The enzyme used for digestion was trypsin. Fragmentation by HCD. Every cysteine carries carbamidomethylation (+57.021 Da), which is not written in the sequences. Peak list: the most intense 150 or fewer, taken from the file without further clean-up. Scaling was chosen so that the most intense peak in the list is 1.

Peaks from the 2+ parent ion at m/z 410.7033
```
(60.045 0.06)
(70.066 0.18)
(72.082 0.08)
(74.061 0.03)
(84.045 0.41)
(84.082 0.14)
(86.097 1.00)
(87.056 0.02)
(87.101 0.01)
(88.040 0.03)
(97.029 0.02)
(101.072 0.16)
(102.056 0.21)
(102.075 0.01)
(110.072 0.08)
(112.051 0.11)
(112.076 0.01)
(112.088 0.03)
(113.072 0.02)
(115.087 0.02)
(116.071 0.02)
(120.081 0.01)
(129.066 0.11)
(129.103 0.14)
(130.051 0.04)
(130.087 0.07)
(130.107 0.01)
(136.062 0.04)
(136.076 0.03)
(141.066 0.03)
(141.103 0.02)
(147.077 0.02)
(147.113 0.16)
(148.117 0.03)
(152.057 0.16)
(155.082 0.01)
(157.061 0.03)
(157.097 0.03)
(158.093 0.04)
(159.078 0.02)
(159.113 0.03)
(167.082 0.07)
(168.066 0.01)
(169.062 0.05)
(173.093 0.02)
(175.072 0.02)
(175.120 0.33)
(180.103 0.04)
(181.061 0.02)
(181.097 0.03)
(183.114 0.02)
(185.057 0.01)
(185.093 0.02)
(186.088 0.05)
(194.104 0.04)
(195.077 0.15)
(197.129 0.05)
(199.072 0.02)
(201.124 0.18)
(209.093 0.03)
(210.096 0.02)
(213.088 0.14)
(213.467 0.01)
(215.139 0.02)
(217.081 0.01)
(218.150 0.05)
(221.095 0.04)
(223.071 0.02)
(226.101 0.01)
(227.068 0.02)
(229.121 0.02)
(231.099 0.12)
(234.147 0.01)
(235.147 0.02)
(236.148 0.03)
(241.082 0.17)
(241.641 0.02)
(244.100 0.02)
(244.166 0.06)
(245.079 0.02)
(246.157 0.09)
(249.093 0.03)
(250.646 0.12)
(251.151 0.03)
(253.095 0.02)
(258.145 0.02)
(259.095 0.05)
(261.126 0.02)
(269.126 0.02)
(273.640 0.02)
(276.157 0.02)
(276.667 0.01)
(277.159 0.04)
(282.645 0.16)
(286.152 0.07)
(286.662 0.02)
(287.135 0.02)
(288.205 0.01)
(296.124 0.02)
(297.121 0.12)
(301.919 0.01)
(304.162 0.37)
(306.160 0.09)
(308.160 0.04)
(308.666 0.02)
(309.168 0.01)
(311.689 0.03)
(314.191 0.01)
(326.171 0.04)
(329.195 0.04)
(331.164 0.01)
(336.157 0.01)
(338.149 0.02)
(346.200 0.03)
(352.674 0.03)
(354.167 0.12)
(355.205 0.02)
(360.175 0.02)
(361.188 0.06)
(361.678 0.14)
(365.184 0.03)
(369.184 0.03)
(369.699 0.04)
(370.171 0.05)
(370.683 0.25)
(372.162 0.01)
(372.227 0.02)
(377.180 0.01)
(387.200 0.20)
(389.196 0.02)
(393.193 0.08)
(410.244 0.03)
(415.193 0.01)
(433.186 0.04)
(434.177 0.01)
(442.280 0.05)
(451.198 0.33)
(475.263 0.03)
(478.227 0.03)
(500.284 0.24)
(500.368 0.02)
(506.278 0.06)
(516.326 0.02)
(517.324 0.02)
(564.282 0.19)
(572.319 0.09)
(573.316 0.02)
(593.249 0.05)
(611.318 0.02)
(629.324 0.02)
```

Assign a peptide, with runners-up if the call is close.
EGQLM(ox)AR (98%)

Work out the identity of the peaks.
| m/z | ion |
|---|---|
| 175.120 | y1 |
| 246.157 | y2 |
| 393.193 | y3 |
| 506.278 | y4 |
| 158.093 | y1-17 |
| 329.195 | y3-64 |
| 442.280 | y4-64 |
| 169.062 | b2-18 |
| 297.121 | b3-18 |
| 102.056 | a1 |
| 159.078 | a2 |
| 287.135 | a3 |
| 84.045 | imm(E-18) |
| 86.097 | imm(L/I) |
| 101.072 | imm(Q) |
| 112.088 | imm(R-17) |
| 87.101 | imm(L/I) M+1 |
| 102.075 | imm(Q) M+1 |